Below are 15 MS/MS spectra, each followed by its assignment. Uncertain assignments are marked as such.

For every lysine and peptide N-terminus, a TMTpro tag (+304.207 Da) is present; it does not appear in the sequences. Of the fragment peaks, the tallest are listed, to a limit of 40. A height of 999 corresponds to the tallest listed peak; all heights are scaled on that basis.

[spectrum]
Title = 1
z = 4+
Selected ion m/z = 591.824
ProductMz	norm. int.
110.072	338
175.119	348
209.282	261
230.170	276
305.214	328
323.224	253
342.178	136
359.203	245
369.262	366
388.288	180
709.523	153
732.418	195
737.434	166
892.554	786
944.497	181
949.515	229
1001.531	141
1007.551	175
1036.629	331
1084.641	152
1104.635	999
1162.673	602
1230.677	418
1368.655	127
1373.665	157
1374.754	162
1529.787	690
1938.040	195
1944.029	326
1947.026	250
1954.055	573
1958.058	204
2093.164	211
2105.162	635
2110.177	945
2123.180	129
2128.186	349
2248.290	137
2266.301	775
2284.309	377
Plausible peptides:
1) KPSDGS(ph)PDTKPSR (confident, 99%)
Calculated monoisotopic mass: 2363.2668 Da
Annotated peaks: 175.119 (y1), 305.214 (tag ion), 342.178 (y3-17), 359.203 (y3), 369.262 (b1^2+), 709.523 (a1), 892.554 (y5), 1036.629 (b4), 1104.635 (y7), 1162.673 (b6-98), 1230.677 (y9-98), 1374.754 (b8-98), 1529.787 (y12-98)

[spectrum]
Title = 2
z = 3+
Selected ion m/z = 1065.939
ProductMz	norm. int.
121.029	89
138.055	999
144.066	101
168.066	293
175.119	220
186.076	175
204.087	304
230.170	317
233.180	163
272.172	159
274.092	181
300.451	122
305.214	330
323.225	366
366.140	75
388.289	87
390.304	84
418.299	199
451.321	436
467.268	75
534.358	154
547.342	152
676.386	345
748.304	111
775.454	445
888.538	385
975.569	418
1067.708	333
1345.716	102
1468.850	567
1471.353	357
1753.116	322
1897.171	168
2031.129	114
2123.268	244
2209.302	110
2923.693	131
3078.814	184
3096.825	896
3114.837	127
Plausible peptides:
1) IEEVLSPEGSPSKS(ph)PSKK (probable, 90%)
2) IEEVLSPEGSPS(ph)KSPSKK (unlikely, 10%)
Calculated monoisotopic mass: 3194.7946 Da
Annotated peaks (best match): 305.214 (tag ion), 390.304 (a1), 418.299 (b1), 451.321 (y1), 534.358 (y4^2+), 547.342 (b2), 676.386 (b3), 775.454 (b4), 888.538 (b5), 975.569 (b6), 1067.708 (y4), 1345.716 (b10), 1753.116 (y8-98), 1897.171 (y10-98), 2031.129 (b14-98), 2123.268 (y12-98)

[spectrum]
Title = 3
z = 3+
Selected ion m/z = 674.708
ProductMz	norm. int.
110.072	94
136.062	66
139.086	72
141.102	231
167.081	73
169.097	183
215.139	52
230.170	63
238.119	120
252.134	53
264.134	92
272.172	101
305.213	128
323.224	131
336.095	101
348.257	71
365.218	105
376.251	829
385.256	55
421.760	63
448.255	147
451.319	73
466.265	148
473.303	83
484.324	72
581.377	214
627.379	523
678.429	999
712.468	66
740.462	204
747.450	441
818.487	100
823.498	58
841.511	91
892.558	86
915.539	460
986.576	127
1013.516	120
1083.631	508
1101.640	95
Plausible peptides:
1) APPGLTPAPAS(ph)PPVLPR (confident, 99%)
Calculated monoisotopic mass: 2021.1036 Da
Annotated peaks: 141.102 (internal PA-28), 169.097 (internal PA), 215.139 (internal LT), 252.134 (internal PPG), 272.172 (y2), 305.213 (tag ion), 336.095 (internal PAS(ph)), 348.257 (a1), 365.218 (internal PPGL), 376.251 (b1), 385.256 (y3), 466.265 (internal PPGLT), 473.303 (b2), 484.324 (y4), 581.377 (y5), 627.379 (b4), 678.429 (y6), 712.468 (a5), 740.462 (b5), 747.450 (y7-98), 818.487 (y8-98), 823.498 (b6-18), 841.511 (b6), 915.539 (y9-98), 986.576 (y10-98), 1013.516 (y9), 1083.631 (y11-98)

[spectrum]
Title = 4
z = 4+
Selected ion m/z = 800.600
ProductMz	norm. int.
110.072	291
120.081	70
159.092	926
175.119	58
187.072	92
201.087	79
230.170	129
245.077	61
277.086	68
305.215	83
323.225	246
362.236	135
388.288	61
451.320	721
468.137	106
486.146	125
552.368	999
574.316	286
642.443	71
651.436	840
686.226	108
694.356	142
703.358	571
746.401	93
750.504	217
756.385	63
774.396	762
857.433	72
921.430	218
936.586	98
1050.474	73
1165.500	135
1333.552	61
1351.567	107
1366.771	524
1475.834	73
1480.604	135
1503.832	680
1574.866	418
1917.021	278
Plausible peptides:
1) GPDEAM(ox)EDGEEGS(ph)DDEAEWVVTK (confident, 99%)
Calculated monoisotopic mass: 3198.3721 Da
Annotated peaks: 159.092 (immonium W), 187.072 (internal GE), 201.087 (internal EA), 245.077 (internal DE), 277.086 (internal M(ox)E), 305.215 (tag ion), 362.236 (b1), 451.320 (y1), 552.368 (y2), 574.316 (b3), 651.436 (y3), 703.358 (b4), 746.401 (a5), 750.504 (y4), 756.385 (b5-18), 774.396 (b5), 857.433 (b6-64), 921.430 (b6), 936.586 (y5), 1050.474 (b7), 1165.500 (b8), 1333.552 (b10-18), 1351.567 (b10), 1480.604 (b11)

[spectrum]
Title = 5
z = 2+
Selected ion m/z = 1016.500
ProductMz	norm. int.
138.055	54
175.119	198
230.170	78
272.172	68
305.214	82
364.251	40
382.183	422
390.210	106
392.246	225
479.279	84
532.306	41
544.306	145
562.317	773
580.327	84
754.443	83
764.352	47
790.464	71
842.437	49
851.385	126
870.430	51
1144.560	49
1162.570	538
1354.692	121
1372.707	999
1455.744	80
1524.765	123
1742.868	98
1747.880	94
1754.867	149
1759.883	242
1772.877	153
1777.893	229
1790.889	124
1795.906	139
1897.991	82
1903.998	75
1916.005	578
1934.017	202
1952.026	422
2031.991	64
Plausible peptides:
1) SST(ph)PLPTISSSAENTR (confident, 98%)
Calculated monoisotopic mass: 2030.9846 Da
Annotated peaks: 175.119 (y1), 305.214 (tag ion), 364.251 (a1), 390.210 (y3), 392.246 (b1), 479.279 (b2), 562.317 (b3-98), 764.352 (y7), 842.437 (a5), 851.385 (y8), 870.430 (b5), 1144.560 (y11-18), 1162.570 (y11), 1354.692 (y13-18), 1372.707 (y13), 1455.744 (y14-98), 2031.991 (precursor)

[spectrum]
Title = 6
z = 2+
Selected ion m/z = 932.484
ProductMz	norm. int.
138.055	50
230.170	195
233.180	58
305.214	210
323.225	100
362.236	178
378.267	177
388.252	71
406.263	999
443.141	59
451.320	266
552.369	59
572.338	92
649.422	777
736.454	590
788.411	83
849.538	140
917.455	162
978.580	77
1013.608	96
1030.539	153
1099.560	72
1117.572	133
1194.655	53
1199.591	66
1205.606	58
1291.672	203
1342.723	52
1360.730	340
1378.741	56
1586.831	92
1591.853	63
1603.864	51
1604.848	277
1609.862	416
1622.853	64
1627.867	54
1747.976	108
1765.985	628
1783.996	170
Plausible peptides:
1) TPS(ph)SEEISPTK (probable, 90%)
2) T(ph)PSSEEISPTK (unlikely, 5%)
Calculated monoisotopic mass: 1862.9524 Da
Annotated peaks (best match): 305.214 (tag ion), 378.267 (a1), 406.263 (b1), 451.320 (y1), 552.369 (y2), 572.338 (b3-98), 649.422 (y3), 736.454 (y4), 788.411 (b5-98), 849.538 (y5), 917.455 (b6-98), 978.580 (y6), 1030.539 (b7-98), 1117.572 (b8-98), 1194.655 (y8), 1360.730 (y10-98)

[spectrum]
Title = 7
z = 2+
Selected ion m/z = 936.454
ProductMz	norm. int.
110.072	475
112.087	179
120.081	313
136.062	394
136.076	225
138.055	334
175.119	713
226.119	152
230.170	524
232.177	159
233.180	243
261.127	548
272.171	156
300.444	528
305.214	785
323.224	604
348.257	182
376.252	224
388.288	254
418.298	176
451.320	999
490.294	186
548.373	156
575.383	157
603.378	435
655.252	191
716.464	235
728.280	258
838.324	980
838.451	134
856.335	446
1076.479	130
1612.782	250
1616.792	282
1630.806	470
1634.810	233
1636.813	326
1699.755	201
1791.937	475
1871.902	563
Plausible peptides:
1) ANLLANNEY(ph)YFR (possible, 50%)
2) ANLLANNEYY(ph)FR (possible, 45%)
Annotated peaks (best match): 112.087 (immonium R-17), 120.081 (immonium F), 136.076 (immonium Y), 175.119 (y1), 305.214 (tag ion), 348.257 (a1), 376.252 (b1), 490.294 (b2), 575.383 (a3), 603.378 (b3), 716.464 (b4), 728.280 (y4), 1871.902 (precursor)

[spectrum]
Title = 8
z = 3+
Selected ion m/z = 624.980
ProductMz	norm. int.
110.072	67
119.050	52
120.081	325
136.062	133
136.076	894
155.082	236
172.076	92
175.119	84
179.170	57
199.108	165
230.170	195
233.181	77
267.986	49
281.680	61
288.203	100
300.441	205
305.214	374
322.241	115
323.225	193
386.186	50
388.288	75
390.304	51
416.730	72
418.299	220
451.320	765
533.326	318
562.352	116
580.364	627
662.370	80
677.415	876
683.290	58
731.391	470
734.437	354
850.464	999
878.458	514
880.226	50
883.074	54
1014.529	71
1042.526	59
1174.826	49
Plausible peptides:
1) LDES(ph)FYGPEK (confident, 98%)
Calculated monoisotopic mass: 1871.9203 Da
Annotated peaks: 120.081 (immonium F), 136.076 (immonium Y), 155.082 (internal GP), 281.680 (y2-18^2+), 305.214 (tag ion), 390.304 (a1), 418.299 (b1), 451.320 (y1), 533.326 (b2), 562.352 (y2-18), 580.364 (y2), 662.370 (b3), 677.415 (y3), 731.391 (b4-98), 734.437 (y4), 878.458 (b5-98)

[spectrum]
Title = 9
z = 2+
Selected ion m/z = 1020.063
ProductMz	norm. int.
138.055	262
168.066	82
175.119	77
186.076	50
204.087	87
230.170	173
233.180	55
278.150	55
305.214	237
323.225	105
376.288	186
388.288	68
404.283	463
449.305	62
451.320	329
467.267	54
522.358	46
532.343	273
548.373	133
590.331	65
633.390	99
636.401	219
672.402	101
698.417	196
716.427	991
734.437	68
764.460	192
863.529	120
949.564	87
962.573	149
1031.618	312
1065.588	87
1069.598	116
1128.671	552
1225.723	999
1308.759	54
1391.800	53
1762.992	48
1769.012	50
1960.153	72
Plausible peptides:
1) VQTT(ph)PPPAVQGQK (confident, 99%)
Calculated monoisotopic mass: 2038.1109 Da
Annotated peaks: 305.214 (tag ion), 376.288 (a1), 404.283 (b1), 451.320 (y1), 532.343 (b2), 590.331 (internal PPPAVQ), 633.390 (b3), 636.401 (y3), 716.427 (b4-98), 764.460 (y4), 863.529 (y5), 1031.618 (y7), 1128.671 (y8), 1225.723 (y9), 1308.759 (y10-98)

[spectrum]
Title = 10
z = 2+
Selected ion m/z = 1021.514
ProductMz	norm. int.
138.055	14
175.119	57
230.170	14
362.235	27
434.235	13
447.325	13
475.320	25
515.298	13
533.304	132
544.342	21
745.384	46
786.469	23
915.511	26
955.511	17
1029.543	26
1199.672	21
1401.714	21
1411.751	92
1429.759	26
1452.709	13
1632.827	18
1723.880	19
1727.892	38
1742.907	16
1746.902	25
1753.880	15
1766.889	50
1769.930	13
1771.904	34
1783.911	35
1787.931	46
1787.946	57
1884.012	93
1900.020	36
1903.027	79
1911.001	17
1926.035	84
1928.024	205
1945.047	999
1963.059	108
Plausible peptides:
1) GIS(ph)LEEGARPDVSATR (confident, 99%)
Calculated monoisotopic mass: 2041.0166 Da
Annotated peaks: 175.119 (y1), 362.235 (b1), 434.235 (y4), 447.325 (a2), 475.320 (b2), 515.298 (y5-18), 533.304 (y5), 544.342 (b3-98), 745.384 (y7), 786.469 (b5-98), 915.511 (b6-98), 1029.543 (y10), 1199.672 (b9-98), 1411.751 (b11-98), 1769.930 (b15-98)

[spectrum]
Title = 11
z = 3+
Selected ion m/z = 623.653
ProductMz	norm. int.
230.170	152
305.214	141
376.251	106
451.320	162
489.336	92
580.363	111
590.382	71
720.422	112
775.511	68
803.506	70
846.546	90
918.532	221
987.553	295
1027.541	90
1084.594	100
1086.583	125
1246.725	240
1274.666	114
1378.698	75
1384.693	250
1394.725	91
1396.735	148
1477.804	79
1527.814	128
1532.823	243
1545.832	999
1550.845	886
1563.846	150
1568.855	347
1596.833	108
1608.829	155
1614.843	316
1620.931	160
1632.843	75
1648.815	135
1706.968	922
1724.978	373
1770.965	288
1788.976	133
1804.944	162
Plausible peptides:
1) ALTGRDS(ph)GM(ox)EK (probable, 90%)
Calculated monoisotopic mass: 1867.9360 Da
Annotated peaks: 305.214 (tag ion), 376.251 (b1), 451.320 (y1), 489.336 (b2), 580.363 (y2), 590.382 (b3), 720.422 (y4-64), 775.511 (a5), 803.506 (b5), 918.532 (b6), 987.553 (b7-98)

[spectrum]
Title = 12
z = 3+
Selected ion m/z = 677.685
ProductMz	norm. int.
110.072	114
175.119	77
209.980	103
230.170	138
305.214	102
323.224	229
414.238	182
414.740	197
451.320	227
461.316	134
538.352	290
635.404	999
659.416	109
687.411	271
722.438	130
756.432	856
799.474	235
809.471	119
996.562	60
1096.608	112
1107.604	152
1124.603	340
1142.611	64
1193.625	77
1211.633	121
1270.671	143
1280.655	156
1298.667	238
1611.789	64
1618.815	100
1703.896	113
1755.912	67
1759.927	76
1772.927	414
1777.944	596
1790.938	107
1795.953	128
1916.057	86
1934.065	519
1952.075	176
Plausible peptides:
1) RPES(ph)APAESSPSK (confident, 98%)
Calculated monoisotopic mass: 2030.0331 Da
Annotated peaks: 305.214 (tag ion), 414.238 (b5-98^2+), 451.320 (y1), 461.316 (b1), 538.352 (y2), 635.404 (y3), 659.416 (a3), 687.411 (b3), 722.438 (y4), 756.432 (b4-98), 809.471 (y5), 1124.603 (b8-98), 1211.633 (b9-98), 1298.667 (b10-98)

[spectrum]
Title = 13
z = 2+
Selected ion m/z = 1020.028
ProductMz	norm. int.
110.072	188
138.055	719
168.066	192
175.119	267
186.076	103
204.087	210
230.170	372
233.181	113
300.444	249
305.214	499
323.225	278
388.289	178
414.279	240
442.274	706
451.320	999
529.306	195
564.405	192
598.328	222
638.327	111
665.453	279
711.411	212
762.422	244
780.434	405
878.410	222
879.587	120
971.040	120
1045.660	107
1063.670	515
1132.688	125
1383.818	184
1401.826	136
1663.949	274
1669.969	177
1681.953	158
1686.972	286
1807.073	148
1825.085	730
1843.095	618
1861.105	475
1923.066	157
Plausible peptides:
1) HSS(ph)IS(ph)PSTLTLK (probable, 95%)
Calculated monoisotopic mass: 2038.0398 Da
Annotated peaks: 110.072 (immonium H), 305.214 (tag ion), 414.279 (a1), 442.274 (b1), 451.320 (y1), 529.306 (b2), 564.405 (y2), 598.328 (b3-98), 665.453 (y3), 711.411 (b4-98), 878.410 (b5-98), 879.587 (y5), 971.040 (precursor-98^2+), 1045.660 (y7-18), 1063.670 (y7), 1132.688 (y8-98)

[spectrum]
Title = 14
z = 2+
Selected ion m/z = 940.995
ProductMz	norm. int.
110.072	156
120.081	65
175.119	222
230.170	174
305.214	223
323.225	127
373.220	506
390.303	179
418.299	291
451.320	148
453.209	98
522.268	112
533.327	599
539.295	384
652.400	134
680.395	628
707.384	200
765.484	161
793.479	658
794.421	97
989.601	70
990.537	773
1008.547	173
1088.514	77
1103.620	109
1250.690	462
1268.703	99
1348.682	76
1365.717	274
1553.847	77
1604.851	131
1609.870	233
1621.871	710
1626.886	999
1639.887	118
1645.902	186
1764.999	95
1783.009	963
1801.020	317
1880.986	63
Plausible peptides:
1) IDFIPVSPAPS(ph)PTR (confident, 99%)
Calculated monoisotopic mass: 1879.9770 Da
Annotated peaks: 120.081 (immonium F), 175.119 (y1), 305.214 (tag ion), 373.220 (y3), 390.303 (a1), 418.299 (b1), 533.327 (b2), 539.295 (y5-98), 652.400 (a3), 680.395 (b3), 707.384 (y7-98), 765.484 (a4), 793.479 (b4), 794.421 (y8-98), 989.601 (b6), 990.537 (y10-98), 1088.514 (y10), 1103.620 (y11-98), 1250.690 (y12-98), 1365.717 (y13-98), 1880.986 (precursor)

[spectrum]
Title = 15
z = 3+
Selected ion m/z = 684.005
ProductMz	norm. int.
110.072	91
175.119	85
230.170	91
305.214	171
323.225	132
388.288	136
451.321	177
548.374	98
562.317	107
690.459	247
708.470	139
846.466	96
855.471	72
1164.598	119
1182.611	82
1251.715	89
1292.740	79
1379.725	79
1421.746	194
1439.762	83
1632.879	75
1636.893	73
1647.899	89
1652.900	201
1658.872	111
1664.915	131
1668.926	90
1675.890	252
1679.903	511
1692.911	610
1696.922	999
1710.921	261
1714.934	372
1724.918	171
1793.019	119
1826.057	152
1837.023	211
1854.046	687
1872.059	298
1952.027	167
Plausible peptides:
1) AGET(ph)RFTDT(ph)RK (possible, 50%)
2) AGETRFT(ph)DT(ph)RK (unlikely, 35%)
3) anything else (unlikely, 15%)
Annotated peaks (best match): 305.214 (tag ion), 451.321 (y1), 562.317 (b3), 690.459 (y3-98), 1164.598 (b8-98)

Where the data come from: Sample from Homo sapiens. The study looks for molecular signatures of myocardial recovery after left ventricular assist device (LVAD) support in heart failure. Paired pre- and post-LVAD left ventricular samples from responders and non-responders, plus non-failing control hearts, were profiled by TMTpro quantitative proteomics and phosphoproteomics. SP3 digestion with Lys-C/trypsin, serial TiO2 then Fe-NTA phosphopeptide enrichment, TMTpro labelling, high-pH reversed-phase fractionation into 12 fractions, nanoLC C18 on Q Exactive HF-X, MS2 by HCD. Proteolytic enzyme: trypsin. For these measurements the instrument was Q Exactive HF-X. Note that fragments of known charge are reported as if singly charged.